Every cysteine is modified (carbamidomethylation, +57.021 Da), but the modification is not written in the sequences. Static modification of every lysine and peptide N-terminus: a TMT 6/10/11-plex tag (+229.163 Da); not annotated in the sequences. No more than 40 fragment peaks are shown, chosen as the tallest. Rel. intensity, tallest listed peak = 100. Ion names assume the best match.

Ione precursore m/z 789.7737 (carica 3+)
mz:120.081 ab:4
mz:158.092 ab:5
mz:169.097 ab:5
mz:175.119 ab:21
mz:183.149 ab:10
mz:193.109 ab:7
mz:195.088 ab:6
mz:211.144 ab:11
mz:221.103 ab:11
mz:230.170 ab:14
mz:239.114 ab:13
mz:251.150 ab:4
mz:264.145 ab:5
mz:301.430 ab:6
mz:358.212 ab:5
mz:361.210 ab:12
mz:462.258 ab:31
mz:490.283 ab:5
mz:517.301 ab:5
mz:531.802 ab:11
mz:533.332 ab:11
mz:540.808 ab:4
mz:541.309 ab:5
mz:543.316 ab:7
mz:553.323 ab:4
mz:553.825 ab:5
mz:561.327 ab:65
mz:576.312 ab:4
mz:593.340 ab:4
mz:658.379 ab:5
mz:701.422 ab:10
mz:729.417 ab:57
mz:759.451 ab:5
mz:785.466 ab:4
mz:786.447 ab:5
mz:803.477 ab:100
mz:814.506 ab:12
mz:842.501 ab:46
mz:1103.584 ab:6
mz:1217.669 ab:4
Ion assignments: 175.119 -> y1+, 593.340 -> y5+, 803.477 -> y7+, 1103.584 -> y10+, 361.210 -> b1+, 462.258 -> b2+, 561.327 -> b3+, 658.379 -> b4+, 729.417 -> b5+, 842.501 -> b6+, 490.283 -> b7++, 540.808 -> b8++, 158.092 -> y1-NH3+, 576.312 -> y5-NH3+, 785.466 -> y7-H2O+, 786.447 -> y7-NH3+, 543.316 -> b3-H2O+, 531.802 -> b8-H2O++, 533.332 -> a3+, 701.422 -> a5+, 814.506 -> a6+, 169.097 -> internal-PA, 183.149 -> internal-PL-CO, 211.144 -> internal-PL, 221.103 -> internal-HT-H2O, 239.114 -> internal-HT, 251.150 -> internal-LH, 358.212 -> internal-PLF, 120.081 -> immonium F, 230.170 -> cleaved tag, 541.309 -> b8++ iso1
Peptide call: MTVPALHTAINADPLFGTLR, probability 0.99
Calculated monoisotopic mass: 2366.2983 Da
Mass error: +0.4 ppm
Backbone bonds with an ion: 12 of 19
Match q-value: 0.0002
Protein: FERM and PDZ domain-containing protein 4 (Frmpd4, A2AFR3)
Residues: 1287-1306
Stretches of unproven order: A9-I10, N11-D13, P14-L15, F16-L19

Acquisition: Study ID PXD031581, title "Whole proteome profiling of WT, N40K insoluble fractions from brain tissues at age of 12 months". The origin of the sample is Mus musculus. Recorded for this sample: run type: fraction series; material: hippocampus; time: 12 months of age; extract: RIPA-insoluble fraction (8 M urea, 2% SDS); tmt mix: wild type and N40K transgenic; fraction: 30. The protease used was trypsin. Instrument: Q Exactive HF, HCD.